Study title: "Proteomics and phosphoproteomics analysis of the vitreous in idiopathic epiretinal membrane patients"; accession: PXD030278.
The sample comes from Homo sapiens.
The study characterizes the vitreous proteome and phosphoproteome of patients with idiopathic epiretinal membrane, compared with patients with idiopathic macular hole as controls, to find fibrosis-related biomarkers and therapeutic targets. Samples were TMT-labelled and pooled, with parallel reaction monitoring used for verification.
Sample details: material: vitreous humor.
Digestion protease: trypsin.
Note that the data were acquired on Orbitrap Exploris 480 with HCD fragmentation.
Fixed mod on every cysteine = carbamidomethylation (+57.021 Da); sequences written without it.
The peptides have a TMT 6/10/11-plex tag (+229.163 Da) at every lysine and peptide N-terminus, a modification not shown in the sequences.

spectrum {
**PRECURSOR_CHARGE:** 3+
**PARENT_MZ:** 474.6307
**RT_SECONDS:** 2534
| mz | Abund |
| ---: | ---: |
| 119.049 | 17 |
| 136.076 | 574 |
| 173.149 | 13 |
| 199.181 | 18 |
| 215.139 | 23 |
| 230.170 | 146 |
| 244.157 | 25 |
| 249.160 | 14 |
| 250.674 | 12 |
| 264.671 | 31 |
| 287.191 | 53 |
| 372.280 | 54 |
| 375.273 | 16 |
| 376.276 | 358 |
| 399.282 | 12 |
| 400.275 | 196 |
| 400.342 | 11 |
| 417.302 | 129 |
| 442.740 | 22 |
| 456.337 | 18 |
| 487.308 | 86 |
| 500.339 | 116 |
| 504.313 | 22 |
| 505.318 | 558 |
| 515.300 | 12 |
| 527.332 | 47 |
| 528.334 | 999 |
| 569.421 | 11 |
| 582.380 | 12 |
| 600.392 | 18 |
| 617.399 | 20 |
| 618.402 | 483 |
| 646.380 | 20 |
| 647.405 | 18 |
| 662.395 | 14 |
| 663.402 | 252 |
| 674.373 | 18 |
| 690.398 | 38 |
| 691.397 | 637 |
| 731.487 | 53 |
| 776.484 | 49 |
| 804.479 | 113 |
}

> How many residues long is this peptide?
The peptide is 8 residues long.

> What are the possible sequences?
{"GLQYLLEK": "99%"}

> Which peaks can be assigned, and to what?
Imm-Y	136.076
whole tag	230.170
y2-H2O++	244.157
b1	287.191
a2	372.280
y1	376.276
b2	400.275
y2-H2O	487.308
a3	500.339
y2	505.318
b3	528.334
y3-H2O	600.392
y3	618.402
a4	663.402
b4-NH3	674.373
b4	691.397
y4	731.487
a5	776.484
b5	804.479

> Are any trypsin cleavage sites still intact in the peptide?
Missed sites: 0.

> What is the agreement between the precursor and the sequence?
Expected m/z 474.6305; deviation +0.5 ppm.